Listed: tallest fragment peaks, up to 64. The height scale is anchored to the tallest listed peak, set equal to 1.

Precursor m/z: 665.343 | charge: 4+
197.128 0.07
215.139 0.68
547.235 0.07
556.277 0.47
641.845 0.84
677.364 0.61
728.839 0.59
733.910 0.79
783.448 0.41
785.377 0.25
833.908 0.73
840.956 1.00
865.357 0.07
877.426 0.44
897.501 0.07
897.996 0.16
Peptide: QQHPDC[Carbamidomethyl]VIDVLAPEWSRPILER 90%
Modifications: carbamidomethylation on C6; Explained intensity: 61%; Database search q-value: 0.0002; Source protein: lipopolysaccharide heptosyltransferase II (waaF, Q88QZ3); Location: 26-47; Order not shown by the fragments: Q1-V7, P13-R22
Fragment annotation:
| m/z | ion |
|---|---|
| 641.845 | y10(2+) |
| 677.364 | y11(2+) |
| 733.910 | y12(2+) |
| 783.448 | y13(2+) |
| 840.956 | y14(2+) |
| 897.501 | y15(2+) |
| 865.357 | b7 |
| 547.235 | b9(2+) |
| 728.839 | b13-17(2+) |

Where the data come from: The biological source of the sample is Pseudomonas putida KT2440. Sample details: strain: PaW85 (KT2440 isogenic); material: whole cells; genotype: truA deletion; medium: M9 glucose + casamino acids; time: mid-log phase. The proteins had been digested by trypsin. Instrument = LTQ Orbitrap XL.